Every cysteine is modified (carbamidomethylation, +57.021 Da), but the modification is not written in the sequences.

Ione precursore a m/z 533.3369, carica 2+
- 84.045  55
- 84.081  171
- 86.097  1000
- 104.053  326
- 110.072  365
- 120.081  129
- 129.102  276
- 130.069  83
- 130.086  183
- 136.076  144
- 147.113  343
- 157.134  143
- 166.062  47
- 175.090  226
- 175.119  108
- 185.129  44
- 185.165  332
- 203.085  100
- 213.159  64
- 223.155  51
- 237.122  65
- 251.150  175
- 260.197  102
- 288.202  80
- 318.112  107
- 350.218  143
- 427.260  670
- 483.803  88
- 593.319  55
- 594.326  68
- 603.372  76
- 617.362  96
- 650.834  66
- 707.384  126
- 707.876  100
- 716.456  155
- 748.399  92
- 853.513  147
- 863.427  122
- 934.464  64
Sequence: VIHLETLLK [0.99]
Calculated monoisotopic mass: 1064.6594 Da | Precursor neutral mass: 1064.659 Da
Peak identities: 147.113 is y1 | 260.197 is y2 | 603.372 is y5 | 716.456 is y6 | 853.513 is y7 | 427.260 is y7 2+ | 483.803 is y8 2+ | 213.159 is b2 | 350.218 is b3 | 129.102 is y1-H2O | 130.086 is y1-NH3 | 185.165 is a2 | 223.155 is internal IH-CO | 251.150 is internal IH | 84.045 is imm(E-H2O) | 84.081 is imm(K-NH3) | 86.097 is imm(L/I) | 110.072 is imm(H)

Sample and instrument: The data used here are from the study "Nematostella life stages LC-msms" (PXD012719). The sample originates from Nematostella vectensis. The proteins underwent trypsin digestion. Fragmentation was carried out by HCD, with Q Exactive as the instrument.